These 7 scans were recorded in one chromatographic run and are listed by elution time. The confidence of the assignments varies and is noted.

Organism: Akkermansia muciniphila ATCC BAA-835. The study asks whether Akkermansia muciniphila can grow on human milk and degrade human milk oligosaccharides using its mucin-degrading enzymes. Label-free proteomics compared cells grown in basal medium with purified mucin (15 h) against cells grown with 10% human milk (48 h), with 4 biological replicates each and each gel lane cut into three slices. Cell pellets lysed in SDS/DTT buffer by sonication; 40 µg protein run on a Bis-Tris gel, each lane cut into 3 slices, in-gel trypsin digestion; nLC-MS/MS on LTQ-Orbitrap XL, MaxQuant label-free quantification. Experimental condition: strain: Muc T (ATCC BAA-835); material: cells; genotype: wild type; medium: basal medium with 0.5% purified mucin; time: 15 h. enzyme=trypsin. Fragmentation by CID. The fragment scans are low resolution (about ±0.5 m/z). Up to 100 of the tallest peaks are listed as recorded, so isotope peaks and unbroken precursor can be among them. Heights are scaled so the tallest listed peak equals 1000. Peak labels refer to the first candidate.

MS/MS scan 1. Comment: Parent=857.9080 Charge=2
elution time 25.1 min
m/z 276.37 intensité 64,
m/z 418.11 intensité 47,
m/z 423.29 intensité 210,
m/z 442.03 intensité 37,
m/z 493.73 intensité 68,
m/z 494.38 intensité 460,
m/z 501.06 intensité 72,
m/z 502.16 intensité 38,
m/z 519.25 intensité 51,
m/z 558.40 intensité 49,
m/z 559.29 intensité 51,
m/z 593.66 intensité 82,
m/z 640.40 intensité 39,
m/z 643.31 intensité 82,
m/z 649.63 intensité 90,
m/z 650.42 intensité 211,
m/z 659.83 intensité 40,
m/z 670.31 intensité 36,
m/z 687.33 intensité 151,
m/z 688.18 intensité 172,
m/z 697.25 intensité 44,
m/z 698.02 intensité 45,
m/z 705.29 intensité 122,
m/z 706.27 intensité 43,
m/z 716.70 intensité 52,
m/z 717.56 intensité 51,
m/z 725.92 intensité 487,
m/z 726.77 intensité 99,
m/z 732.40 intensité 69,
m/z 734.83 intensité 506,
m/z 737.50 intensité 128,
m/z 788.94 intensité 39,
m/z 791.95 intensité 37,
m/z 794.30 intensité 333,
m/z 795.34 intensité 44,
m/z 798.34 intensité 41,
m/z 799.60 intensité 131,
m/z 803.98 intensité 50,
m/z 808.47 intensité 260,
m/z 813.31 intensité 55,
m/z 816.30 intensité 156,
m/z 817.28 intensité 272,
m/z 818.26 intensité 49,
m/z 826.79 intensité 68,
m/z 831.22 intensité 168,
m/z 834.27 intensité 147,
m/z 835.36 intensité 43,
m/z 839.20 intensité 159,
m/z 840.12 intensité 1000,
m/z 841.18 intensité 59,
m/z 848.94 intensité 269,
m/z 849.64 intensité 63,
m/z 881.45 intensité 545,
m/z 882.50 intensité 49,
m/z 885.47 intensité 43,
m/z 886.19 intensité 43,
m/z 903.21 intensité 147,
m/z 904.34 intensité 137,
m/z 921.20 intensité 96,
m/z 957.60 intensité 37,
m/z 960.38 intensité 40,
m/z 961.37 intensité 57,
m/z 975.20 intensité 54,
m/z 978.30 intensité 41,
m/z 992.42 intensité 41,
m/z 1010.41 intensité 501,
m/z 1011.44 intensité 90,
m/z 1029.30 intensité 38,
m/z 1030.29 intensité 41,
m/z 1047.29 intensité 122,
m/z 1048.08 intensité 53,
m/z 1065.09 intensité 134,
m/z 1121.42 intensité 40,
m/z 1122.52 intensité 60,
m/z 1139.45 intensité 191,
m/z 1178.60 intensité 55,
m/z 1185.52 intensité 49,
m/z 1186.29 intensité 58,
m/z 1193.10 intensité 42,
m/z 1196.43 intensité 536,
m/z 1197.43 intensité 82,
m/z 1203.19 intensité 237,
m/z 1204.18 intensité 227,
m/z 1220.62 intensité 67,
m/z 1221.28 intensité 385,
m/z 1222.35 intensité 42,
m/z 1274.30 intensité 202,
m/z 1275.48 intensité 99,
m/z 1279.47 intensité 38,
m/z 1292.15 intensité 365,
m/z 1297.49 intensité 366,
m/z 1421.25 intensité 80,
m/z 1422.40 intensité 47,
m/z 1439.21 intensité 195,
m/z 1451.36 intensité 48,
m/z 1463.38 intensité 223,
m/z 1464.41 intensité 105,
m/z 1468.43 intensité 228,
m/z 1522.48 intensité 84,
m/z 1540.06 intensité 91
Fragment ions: -
Proposed sequence: unidentified

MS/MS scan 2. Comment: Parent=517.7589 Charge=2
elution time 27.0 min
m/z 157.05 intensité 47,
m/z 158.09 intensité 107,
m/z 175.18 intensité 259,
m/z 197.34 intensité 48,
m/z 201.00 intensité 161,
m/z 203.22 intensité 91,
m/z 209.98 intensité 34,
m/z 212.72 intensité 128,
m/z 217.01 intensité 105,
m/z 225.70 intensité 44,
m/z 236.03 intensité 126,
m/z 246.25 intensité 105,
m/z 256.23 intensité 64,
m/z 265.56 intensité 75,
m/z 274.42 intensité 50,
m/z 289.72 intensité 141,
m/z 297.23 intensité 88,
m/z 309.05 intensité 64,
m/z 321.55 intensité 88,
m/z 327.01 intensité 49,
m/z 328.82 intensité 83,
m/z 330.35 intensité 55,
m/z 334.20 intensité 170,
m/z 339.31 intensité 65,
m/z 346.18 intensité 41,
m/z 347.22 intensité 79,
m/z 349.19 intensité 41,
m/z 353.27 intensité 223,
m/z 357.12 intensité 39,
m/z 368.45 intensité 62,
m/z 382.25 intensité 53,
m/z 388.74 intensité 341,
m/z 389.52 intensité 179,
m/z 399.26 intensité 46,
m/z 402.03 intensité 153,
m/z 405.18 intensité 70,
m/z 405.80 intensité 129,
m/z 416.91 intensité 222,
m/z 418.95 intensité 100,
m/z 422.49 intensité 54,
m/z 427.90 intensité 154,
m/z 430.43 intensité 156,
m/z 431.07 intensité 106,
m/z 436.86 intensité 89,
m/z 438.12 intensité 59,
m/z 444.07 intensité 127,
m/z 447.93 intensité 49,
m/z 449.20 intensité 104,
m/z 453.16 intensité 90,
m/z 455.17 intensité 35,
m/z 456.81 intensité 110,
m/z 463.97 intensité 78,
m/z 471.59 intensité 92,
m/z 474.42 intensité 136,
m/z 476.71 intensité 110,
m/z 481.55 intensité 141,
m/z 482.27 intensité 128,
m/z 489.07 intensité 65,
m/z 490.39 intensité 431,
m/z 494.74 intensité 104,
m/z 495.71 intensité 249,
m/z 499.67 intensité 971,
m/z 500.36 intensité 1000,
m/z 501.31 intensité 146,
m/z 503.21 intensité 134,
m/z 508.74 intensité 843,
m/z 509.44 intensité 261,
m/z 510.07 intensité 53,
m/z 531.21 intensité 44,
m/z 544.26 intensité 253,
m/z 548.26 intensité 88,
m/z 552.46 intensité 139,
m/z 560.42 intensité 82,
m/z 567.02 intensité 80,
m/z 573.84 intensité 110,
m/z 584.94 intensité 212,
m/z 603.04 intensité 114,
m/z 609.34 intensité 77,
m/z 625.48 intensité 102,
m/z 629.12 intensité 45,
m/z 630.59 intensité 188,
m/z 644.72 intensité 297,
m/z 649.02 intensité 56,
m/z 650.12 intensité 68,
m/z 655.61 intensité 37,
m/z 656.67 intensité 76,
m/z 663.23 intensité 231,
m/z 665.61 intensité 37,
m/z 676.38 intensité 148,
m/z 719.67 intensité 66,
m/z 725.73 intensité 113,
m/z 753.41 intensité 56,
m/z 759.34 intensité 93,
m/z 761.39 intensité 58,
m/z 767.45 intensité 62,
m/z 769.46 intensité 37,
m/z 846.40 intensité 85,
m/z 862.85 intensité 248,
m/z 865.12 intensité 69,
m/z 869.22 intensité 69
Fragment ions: -
Proposed sequence: unidentified

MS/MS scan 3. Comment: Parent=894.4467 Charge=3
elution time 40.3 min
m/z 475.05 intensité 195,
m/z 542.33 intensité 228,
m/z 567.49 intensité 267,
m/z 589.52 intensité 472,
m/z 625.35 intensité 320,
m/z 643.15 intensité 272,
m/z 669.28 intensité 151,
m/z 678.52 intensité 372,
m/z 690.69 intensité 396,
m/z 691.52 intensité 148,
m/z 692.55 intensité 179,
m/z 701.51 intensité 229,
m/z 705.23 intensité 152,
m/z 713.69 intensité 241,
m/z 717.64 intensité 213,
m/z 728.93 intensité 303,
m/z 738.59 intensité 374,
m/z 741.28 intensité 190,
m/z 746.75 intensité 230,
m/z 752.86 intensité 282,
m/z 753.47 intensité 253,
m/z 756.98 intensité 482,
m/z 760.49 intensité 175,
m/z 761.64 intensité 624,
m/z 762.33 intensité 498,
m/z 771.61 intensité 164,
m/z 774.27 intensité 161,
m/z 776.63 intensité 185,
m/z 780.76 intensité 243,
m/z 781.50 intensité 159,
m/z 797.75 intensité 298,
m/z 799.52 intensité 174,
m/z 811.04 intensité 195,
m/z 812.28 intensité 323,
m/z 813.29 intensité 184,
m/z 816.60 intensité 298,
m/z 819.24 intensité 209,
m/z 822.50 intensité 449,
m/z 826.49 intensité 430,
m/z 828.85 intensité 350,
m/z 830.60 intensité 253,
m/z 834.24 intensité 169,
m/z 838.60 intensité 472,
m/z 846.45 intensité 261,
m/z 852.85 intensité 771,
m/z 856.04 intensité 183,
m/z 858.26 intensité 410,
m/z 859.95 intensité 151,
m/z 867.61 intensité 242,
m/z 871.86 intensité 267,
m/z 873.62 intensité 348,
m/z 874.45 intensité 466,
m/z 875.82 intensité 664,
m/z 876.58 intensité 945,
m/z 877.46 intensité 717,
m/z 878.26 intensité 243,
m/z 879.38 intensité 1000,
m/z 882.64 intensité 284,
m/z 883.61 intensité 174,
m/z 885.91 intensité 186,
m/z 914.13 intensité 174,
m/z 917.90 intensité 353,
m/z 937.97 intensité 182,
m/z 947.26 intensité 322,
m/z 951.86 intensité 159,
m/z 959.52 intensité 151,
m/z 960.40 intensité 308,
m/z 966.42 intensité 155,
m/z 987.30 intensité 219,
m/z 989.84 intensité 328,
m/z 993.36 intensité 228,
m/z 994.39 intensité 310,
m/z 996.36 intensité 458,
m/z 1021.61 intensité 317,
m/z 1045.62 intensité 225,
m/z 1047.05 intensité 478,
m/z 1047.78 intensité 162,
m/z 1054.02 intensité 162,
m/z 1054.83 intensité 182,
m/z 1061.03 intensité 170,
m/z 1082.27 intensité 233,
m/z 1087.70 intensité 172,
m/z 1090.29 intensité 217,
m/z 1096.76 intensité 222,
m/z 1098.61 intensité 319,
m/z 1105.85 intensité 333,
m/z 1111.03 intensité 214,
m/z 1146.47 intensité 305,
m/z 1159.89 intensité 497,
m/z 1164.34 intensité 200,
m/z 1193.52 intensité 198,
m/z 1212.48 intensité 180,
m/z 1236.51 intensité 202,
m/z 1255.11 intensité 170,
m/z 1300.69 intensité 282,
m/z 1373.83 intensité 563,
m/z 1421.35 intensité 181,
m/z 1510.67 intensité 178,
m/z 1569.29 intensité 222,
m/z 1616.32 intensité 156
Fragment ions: -
Proposed sequence: no reliable match

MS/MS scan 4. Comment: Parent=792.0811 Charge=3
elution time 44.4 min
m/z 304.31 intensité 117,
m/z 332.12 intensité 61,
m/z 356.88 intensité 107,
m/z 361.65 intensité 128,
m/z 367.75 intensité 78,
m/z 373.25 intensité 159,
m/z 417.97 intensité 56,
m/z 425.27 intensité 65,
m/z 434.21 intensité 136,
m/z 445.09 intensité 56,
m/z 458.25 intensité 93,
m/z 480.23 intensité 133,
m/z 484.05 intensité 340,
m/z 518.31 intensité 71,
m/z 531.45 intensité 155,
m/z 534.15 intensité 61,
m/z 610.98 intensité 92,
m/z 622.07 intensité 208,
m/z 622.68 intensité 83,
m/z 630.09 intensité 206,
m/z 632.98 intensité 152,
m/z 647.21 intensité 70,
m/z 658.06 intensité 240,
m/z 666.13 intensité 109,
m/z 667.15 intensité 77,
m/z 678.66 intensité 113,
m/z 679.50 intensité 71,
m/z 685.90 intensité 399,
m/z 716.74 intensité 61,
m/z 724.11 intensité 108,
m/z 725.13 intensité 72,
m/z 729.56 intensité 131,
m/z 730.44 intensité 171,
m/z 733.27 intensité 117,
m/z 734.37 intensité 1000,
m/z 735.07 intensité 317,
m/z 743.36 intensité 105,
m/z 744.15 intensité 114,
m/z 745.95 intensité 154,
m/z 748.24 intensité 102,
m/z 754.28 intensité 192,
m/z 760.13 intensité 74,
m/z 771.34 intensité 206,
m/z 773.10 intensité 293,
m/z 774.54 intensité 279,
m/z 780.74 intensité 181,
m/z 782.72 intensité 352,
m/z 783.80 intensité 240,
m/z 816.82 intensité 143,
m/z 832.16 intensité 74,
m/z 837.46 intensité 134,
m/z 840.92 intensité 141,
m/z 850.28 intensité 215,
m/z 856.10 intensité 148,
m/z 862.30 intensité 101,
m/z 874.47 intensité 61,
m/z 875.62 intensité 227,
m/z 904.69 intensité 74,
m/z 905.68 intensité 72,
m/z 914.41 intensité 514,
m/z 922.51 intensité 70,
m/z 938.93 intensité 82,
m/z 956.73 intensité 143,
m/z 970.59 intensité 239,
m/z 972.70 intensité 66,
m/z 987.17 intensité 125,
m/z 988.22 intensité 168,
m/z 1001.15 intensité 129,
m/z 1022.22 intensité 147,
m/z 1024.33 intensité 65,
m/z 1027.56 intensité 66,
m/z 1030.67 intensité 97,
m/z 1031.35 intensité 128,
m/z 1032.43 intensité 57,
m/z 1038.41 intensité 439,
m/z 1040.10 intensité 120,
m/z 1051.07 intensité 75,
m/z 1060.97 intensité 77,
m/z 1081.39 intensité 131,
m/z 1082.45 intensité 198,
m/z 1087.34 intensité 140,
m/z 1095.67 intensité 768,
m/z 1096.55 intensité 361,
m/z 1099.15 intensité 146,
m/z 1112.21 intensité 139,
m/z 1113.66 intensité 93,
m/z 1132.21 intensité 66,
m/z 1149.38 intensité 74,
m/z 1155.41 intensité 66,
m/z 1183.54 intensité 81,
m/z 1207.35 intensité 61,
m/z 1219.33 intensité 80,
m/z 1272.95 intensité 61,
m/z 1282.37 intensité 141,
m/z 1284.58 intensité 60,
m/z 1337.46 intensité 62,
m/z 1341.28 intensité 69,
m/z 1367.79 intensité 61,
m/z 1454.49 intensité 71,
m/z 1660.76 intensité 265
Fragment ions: 373.25 y3 | 531.45 y5 | 1155.41 y11 | 678.66 y13(2+) | 735.07 y14(2+) | 850.28 y16(2+) | 914.41 y17(2+) | 1038.41 y19(2+) | 1095.67 y20(2+) | 922.51 b17(2+) | 743.36 y7-H2O | 658.06 b12-H2O(2+) | 856.10 b16-H2O(2+)
Proposed sequence: LADTFQTELTVLGHSDDTGILK (0.90)
Theoretical neutral mass: 2373.2064 Da | Backbone bonds with an ion: 9 of 21 | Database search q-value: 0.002 | Order not shown by the fragments: L1-A2, T4-F5, T7-E8, T10-V11, L12-D17, T18-G19, I20-K22

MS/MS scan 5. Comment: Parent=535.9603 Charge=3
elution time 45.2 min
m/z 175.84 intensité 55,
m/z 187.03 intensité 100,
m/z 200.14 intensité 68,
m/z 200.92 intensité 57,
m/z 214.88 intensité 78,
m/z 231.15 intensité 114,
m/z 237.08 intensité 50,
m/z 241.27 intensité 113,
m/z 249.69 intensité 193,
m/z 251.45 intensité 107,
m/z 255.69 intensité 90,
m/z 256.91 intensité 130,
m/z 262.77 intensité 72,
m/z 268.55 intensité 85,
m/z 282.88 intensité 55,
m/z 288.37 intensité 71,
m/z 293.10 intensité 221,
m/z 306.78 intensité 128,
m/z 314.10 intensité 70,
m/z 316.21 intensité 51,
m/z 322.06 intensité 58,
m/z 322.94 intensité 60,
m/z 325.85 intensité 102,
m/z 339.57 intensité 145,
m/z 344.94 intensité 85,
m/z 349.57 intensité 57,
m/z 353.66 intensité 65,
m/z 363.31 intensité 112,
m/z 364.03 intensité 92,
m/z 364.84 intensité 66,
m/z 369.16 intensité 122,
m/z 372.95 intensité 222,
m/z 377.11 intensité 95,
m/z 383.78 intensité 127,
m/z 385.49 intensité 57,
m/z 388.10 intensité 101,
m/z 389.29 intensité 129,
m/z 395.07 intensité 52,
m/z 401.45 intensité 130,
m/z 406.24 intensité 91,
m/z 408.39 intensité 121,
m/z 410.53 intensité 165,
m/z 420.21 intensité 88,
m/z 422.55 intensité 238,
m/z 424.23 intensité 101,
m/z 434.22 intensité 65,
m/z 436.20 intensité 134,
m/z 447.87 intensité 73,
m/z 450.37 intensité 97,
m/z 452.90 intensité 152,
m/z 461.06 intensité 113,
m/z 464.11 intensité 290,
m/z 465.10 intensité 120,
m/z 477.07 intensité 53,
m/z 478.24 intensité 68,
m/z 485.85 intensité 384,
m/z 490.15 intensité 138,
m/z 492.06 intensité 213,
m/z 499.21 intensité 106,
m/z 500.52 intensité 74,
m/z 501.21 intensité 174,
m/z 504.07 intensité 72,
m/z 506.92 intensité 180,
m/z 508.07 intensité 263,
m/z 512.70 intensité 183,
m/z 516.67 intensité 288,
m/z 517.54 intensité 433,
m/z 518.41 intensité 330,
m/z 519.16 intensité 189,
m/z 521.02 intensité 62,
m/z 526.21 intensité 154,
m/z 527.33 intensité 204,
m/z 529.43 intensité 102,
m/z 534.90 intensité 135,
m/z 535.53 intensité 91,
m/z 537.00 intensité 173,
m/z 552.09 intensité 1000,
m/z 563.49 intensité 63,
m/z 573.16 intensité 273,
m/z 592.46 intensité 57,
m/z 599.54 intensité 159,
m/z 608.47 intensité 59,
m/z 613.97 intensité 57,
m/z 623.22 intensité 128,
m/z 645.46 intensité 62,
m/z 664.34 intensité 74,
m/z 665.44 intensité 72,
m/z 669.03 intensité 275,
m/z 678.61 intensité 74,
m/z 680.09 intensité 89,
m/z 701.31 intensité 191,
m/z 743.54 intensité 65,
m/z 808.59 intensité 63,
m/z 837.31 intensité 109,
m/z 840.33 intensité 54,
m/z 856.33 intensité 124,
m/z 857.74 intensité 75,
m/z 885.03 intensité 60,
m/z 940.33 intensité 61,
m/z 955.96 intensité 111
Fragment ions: -
Proposed sequence: unknown

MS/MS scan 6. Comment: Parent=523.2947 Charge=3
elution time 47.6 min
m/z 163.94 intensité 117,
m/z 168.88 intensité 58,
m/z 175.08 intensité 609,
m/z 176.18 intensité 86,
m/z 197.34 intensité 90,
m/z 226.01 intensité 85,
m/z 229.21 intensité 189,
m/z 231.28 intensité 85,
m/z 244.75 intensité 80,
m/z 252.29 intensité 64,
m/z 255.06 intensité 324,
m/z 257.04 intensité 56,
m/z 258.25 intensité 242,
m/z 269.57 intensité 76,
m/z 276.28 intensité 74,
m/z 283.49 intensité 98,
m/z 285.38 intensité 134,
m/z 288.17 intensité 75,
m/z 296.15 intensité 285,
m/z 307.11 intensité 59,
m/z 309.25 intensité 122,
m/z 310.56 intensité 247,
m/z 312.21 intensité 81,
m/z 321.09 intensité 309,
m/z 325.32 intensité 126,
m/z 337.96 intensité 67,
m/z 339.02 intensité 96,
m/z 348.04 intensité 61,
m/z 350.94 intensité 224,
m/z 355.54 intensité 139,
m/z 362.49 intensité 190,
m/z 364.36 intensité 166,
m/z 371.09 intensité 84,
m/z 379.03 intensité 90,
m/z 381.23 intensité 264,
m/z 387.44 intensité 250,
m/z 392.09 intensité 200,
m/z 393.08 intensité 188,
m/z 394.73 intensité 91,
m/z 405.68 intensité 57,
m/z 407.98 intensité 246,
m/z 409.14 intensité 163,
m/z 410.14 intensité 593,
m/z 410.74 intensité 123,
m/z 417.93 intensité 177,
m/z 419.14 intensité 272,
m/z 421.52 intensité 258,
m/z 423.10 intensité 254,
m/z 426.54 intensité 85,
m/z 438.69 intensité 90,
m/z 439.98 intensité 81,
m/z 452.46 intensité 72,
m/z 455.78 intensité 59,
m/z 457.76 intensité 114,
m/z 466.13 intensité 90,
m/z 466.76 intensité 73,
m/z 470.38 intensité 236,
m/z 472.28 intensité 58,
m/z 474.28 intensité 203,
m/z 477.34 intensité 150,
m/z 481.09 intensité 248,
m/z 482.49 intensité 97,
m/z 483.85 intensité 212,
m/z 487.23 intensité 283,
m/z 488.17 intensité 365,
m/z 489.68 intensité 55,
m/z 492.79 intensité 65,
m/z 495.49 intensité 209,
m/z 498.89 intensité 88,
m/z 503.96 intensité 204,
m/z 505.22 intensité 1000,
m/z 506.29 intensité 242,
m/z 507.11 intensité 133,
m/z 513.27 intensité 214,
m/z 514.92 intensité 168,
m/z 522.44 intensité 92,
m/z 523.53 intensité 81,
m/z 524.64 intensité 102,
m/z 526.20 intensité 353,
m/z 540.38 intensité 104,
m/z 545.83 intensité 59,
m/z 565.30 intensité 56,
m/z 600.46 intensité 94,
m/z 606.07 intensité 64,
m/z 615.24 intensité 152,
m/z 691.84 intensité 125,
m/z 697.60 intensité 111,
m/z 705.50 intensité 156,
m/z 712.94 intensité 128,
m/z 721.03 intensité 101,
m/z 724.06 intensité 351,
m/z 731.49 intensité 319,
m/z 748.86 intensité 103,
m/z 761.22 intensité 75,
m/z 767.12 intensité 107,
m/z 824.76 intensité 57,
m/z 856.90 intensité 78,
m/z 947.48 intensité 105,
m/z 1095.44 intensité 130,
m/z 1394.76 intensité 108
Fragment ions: 175.08 y1 | 731.49 y6 | 423.10 y7(2+) | 514.92 y9(2+) | 419.14 b8(2+) | 483.85 b9(2+) | 697.60 b13(2+) | 472.28 y4-NH3 | 312.21 b3-H2O | 410.14 b8-H2O(2+) | 540.38 b5 or b10(2+)
Proposed sequence: IESIPALLELENAR (0.90)
Theoretical neutral mass: 1566.8617 Da | Backbone bonds with an ion: 5 of 13 | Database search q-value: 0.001 | Order not shown by the fragments: I1-P5, A6-L7, L10-A13

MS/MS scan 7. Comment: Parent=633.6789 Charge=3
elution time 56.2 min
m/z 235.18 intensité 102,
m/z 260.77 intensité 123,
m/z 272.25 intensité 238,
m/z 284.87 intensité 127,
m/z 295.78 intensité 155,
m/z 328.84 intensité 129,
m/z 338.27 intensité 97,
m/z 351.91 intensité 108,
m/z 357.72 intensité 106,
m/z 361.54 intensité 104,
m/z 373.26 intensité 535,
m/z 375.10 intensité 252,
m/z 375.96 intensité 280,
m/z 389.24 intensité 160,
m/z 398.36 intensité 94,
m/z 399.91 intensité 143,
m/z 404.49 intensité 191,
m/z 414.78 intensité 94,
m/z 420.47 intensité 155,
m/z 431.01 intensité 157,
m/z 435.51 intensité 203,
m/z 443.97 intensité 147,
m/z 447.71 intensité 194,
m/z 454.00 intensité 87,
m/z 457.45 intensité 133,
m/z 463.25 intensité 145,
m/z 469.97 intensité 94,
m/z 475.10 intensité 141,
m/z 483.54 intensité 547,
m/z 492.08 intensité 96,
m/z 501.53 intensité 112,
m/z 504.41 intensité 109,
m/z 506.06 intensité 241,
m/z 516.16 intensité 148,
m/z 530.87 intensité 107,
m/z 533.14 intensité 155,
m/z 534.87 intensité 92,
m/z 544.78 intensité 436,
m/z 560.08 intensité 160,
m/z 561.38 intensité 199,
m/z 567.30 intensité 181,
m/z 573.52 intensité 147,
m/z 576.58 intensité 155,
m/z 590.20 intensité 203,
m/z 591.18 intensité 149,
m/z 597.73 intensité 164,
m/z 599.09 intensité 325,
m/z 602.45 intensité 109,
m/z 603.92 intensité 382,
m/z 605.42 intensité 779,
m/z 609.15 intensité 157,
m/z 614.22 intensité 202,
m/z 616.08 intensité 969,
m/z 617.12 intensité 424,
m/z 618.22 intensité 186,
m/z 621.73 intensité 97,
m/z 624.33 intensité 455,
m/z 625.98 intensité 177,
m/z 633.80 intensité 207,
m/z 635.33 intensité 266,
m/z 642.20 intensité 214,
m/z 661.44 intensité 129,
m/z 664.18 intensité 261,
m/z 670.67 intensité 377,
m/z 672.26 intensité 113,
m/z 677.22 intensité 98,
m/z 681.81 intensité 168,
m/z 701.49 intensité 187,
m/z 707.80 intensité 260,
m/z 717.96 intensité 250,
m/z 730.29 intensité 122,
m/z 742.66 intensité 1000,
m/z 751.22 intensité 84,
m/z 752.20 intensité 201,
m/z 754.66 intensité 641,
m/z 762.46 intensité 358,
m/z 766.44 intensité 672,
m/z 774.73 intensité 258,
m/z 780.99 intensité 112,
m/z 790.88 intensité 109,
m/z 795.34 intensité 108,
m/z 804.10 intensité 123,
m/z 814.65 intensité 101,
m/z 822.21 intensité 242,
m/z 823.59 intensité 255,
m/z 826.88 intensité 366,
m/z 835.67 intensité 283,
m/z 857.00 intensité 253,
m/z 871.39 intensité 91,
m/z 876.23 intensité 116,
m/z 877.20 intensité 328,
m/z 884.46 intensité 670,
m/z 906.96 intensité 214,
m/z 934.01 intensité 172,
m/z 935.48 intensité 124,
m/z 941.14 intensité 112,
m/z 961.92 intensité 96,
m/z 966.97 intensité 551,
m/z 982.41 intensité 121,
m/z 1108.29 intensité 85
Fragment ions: -
Proposed sequence: no reliable match